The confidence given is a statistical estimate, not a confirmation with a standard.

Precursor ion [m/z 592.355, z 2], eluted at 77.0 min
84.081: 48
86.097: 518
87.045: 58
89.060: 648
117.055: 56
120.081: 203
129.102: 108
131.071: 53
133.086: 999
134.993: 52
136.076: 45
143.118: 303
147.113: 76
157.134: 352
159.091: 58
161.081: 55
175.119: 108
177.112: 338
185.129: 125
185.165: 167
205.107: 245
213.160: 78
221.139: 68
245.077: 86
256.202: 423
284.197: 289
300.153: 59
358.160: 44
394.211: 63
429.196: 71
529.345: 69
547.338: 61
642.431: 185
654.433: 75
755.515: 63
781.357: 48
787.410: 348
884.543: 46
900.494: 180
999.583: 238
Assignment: AIDEILQLLR, probability 99%
Cleavages seen: 6 of 9
Organism: Psylliodes chrysocephalus
Neutral mass: 1182.695 Da
Residues whose order the peaks leave open: A1-I2, Q7-L9
Identified fragments: {"y1+": 175.12, "y4+": 529.35, "y5+": 642.43, "y6+": 755.52, "y8+": 999.58, "b2+": 185.13, "b3+": 300.15, "b4+": 429.20, "a2+": 157.13, "internal IDE": 358.16, "L/I immonium": 86.10}

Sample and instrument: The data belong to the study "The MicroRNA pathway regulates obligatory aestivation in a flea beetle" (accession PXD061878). The sample analysed here came from Psylliodes chrysocephalus. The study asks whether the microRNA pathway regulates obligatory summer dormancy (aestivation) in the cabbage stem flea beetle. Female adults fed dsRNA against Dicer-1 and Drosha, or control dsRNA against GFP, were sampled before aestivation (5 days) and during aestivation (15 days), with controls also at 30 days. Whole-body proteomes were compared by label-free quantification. Whole bodies of four females pooled, urea/thiourea extraction, chloroform/methanol precipitation, trypsin digestion in RapiGest, C18 StageTip cleanup; nano-LC reversed phase on Q Exactive HF, data-dependent top-10 HCD, label-free quantification in MaxQuant. Recorded for this sample: material: whole body, adult females (pool of 4). Digest: trypsin. The fragmentation method was HCD.